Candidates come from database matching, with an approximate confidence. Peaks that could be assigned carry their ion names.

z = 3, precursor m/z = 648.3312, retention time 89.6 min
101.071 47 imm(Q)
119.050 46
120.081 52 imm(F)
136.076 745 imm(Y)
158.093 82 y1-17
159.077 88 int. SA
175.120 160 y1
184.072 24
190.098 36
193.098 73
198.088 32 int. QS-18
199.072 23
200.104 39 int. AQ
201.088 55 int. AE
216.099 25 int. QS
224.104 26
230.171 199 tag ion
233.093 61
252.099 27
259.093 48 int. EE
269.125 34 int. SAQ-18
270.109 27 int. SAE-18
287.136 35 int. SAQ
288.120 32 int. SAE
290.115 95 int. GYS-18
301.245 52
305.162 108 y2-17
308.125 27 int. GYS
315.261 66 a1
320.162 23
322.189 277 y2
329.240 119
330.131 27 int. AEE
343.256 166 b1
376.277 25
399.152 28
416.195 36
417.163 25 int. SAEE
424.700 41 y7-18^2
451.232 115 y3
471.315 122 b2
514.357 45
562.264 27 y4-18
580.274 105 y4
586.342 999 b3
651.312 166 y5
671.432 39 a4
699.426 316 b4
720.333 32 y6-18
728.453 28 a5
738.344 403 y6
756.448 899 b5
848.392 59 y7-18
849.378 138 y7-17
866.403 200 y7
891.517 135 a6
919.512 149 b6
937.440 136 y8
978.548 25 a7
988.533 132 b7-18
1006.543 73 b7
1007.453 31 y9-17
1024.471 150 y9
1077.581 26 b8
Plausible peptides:
- [+229.1629]-LQDLGYSAQSAEEFR | 99%
Modified residues: a TMT 6/10/11-plex tag on the N-terminus; Chemical formula: C82[13C]4H132N21[15N]O29; Precursor mass error: +4.2 ppm; Precursor neutral mass: 1941.972 Da; Order not fixed by the main ion series: none

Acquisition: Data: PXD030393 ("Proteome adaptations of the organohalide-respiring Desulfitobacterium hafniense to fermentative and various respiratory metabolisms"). Taxon: Desulfitobacterium hafniense DCB-2. Sample details: strain: DCB-2; material: cells; extract: OFF-Gel peptide fraction; fraction: 01. The sample was digested using trypsin. The instrument was Orbitrap Fusion Lumos, and the fragmentation method was HCD.